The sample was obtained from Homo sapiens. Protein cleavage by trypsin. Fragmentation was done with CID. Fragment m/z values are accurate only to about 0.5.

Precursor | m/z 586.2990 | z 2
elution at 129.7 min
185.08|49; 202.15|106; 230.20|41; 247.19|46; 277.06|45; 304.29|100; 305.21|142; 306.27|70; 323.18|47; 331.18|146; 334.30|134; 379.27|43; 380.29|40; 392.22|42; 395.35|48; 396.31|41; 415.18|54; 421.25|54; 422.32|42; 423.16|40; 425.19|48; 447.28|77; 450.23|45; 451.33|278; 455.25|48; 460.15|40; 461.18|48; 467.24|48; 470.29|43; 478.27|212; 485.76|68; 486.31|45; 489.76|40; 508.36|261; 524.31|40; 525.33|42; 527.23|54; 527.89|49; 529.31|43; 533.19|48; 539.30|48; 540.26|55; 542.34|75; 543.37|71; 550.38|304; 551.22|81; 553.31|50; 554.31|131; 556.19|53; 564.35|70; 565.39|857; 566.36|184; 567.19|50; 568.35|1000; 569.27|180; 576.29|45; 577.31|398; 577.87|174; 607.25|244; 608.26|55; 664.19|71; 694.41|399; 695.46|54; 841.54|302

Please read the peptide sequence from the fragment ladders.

Neutral mass 1170.583 Da (precursor m/z 586.2990, 2+).

The y-ion series, read from the C-terminus, with a start of 19.018 (water plus a proton):
y1 451.33: +432.31 = K(+304.21)
y2 508.36: +57.03 = G
y3 565.39: +57.03 = G
y4 694.41: +129.02 = E
y5 841.54: +147.13 = F
Last y ion to MH+: 330.05 = a gap (residues unknown)

The b ions, taken from the N-terminus, build up from a proton (1.007):
b2 202.15: +201.14 = possibly N + S
b3 331.18: +129.03 = E
b4 478.27: +147.09 = F
b5 607.25: +128.98 = E
b6 664.19: +56.94 = G
From the final b ion to the whole peptide (MH+ minus water): 489.39 = possibly G + K(+304.21)

What the steps support is <gap 201.14>EFEGGK(tmtpro); they leave the rest open.

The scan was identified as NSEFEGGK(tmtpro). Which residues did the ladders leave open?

Gap 201.14 -> NS (201.075)
The whole peptide comes to 1170.584 Da, against 1170.583 measured.

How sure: 99%
What each peak is:
b2-NH3 185.08
b2 202.15
b3 331.18
a4 450.23
y1 451.33
b4-H2O 460.15
b4-NH3 461.18
b4 478.27
y2 508.36
y3 565.39
y3+i 566.36
precursor-H2O²⁺ 577.31
b5 607.25
b5+i 608.26
b6 664.19
y4 694.41
y4+i 695.46
y5 841.54